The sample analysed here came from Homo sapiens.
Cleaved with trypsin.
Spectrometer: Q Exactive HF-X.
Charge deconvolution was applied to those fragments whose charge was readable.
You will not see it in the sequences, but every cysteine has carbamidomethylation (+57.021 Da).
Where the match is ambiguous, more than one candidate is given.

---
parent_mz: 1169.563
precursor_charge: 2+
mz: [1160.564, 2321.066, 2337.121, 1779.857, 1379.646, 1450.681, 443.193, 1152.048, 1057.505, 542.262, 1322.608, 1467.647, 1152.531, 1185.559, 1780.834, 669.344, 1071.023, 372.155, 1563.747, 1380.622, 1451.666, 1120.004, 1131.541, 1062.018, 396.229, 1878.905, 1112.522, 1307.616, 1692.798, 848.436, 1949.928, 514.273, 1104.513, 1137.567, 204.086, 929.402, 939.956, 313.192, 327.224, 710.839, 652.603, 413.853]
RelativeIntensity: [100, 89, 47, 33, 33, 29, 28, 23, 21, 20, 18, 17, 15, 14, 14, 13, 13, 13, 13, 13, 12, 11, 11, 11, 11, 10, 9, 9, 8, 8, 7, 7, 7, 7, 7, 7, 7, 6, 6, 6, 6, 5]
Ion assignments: 396.229 [y4] | 669.344 [y6 +SW] | 1057.505 [y10] | 1185.559 [y11 +Q] | 1322.608 [y12 +H] | 1379.646 [y13 +G] | 1450.681 [y14 +A] | 1563.747 [y15 +L] | 1692.798 [y16 +E] | 1779.857 [y17 +S] | 1878.905 [y18 +V] | 939.956 [y18^2] | 1949.928 [y19 +A] | 372.155 [b3-NH3] | 443.193 [b4-NH3] | 542.262 [b5-NH3] | 1451.666 [b14-H2O] | 1160.564 [precursor-H2O^2]
Peptide: QPYAVSELAGHQTSAESWGTGR[+6.0201]
Assignment confidence: 99%
Modified residues: a heavy SILAC label on R22 | Molecular formula: C94[13C]6H150N30O35 | Intensity explained: 53% | Backbone bonds with an ion: 12 of 21 | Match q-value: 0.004 | Source protein: Large ribosomal subunit protein uL4 (RPL4, P36578) | Location: 50-71 | Species: Homo sapiens